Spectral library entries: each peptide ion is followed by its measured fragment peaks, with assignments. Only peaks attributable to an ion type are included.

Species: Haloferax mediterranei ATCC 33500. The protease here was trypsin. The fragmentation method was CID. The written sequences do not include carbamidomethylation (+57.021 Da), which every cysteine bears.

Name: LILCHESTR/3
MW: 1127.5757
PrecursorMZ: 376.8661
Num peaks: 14
86.096 999 imm. L/I
110.071 156 imm. H
112.088 124 imm. R-NH3
199.181 432 a2
227.174 214 b2
298.097 134 internal CH
339.168 84 y8+++
395.168 239 y6++
411.179 85 internal LCH
442.698 103 y7-H2O++
451.712 586 y7++
508.253 308 y8++
629.302 209 y5
789.328 37 y6
Reliability: probable

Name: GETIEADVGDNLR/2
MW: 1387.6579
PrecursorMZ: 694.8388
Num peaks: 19
74.058 166 imm. T
84.042 139 imm. E-H2O
158.089 171 y1-NH3
175.120 315 y1
260.125 164 a3
270.103 322 b3-H2O
288.116 836 b3
328.174 214 y6-H2O++
383.185 293 b4-H2O
512.243 189 b5-H2O
517.267 388 y4
574.289 579 y5
593.295 212 y11-NH3++
673.359 126 y6
685.832 200 precursor-H2O++
686.336 231 precursor-NH3++
788.394 129 y7
859.428 458 y8
988.463 999 y9
Reliability: confident